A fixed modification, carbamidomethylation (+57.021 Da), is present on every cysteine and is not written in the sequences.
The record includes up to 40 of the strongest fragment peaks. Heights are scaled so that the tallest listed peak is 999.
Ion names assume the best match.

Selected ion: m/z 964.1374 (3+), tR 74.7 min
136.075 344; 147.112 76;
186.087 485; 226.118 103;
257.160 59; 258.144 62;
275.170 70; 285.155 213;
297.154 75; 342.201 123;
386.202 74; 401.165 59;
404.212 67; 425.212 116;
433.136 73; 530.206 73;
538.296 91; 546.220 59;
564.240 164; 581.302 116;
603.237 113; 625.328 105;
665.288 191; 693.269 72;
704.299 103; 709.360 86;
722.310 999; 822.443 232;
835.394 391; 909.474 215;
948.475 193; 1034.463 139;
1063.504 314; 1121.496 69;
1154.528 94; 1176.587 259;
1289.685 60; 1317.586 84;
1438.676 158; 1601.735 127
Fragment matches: 147.112 = y1 +K | 275.170 = y2 +Q | 404.212 = y3 +E | 564.240 = y4 +C | 665.288 = y5 +T | 722.310 = y6 +G | 835.394 = y7 +L | 948.475 = y8 +L | 1063.504 = y9 +D | 1176.587 = y10 +L | 186.087 = b2 +GQ | 285.155 = b3 +V | 581.302 = b6 +PQA | 709.360 = b7 +Q | 822.443 = b8 +L | 909.474 = b9 +S | 1438.676 = b14 | 1601.735 = b15 +Y | 258.144 = y2-NH3 | 386.202 = y3-H2O | 704.299 = y6-H2O | 257.160 = a3 | 226.118 = int. PQ | 297.154 = int. PQA | 342.201 = int. ILD | 401.165 = int. PTSD | 425.212 = int. PQAQ | 530.206 = int. PTSDE | 538.296 = int. PQAQL | 625.328 = int. PQAQLS | 693.269 = int. PTSDEY | 136.075 = immonium Y
Putative peptide: GQVPQAQLSPTSDEYILDLLGTCEQK
Estimated probability: 99%
Elemental formula: C124H200N32O45S
Error: -5.6 ppm
Share of listed intensity explained: 89%
Cleavages seen: 18 of 25
From protein: Coiled-coil domain-containing protein 151-like (LOC116308129, A0A6P8J9D0)
Order not shown by the fragments: G1-Q2, P4-A6, P10-E14

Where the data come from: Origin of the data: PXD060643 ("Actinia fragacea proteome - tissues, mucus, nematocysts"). The sample analysed here came from Actinia fragacea. Conditions of this sample: extract: SDT buffer protein extract, trypsin digest. Enzyme: trypsin. Tandem mass spectra were obtained on Q Exactive HF by means of HCD fragmentation.